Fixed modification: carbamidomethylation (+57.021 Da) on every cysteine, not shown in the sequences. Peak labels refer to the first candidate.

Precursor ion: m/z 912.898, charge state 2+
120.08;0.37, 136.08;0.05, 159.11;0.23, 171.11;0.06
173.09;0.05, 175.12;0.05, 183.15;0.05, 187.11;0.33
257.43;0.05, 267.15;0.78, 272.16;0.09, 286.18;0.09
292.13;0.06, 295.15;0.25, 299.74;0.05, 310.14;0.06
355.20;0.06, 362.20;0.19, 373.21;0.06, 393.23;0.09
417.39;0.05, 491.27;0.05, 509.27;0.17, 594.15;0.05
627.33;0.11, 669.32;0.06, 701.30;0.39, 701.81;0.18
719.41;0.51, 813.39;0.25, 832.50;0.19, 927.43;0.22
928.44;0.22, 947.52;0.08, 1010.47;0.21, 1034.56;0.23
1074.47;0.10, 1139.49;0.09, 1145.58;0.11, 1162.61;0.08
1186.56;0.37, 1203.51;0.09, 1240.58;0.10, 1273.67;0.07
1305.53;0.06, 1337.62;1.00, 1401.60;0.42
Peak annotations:
1337.62	y12-CH4SO
267.15	a2
1401.60	y12
701.30	y12 2+
120.08	imm(F)
813.39	y7
295.15	b2
928.44	y8 isotope
927.43	y8
1010.47	y9-CH4SO
627.33	y5
1074.47	y9
393.23	y3
1203.51	y10
175.12	y1
Potential peptides:
  FFEPTEM[+15.9949]NGESFFAR - 99%
Formula: C83H113N19O26S | Theoretical neutral mass: 1823.7825 Da | Matched intensity: 53%

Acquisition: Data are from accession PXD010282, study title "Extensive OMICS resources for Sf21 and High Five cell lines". Organisms in this study: Spodoptera frugiperda and Trichoplusia ni. Sample details: strain: High Five; material: cells; extract: tryptic peptides, high pH reversed-phase prefractionated; method: MaxQuant Andromeda peak list, HCD FTMS. Enzyme: trypsin. These are deconvoluted peaks, so an ion of higher charge, the precursor included, can appear at its 1+ m/z.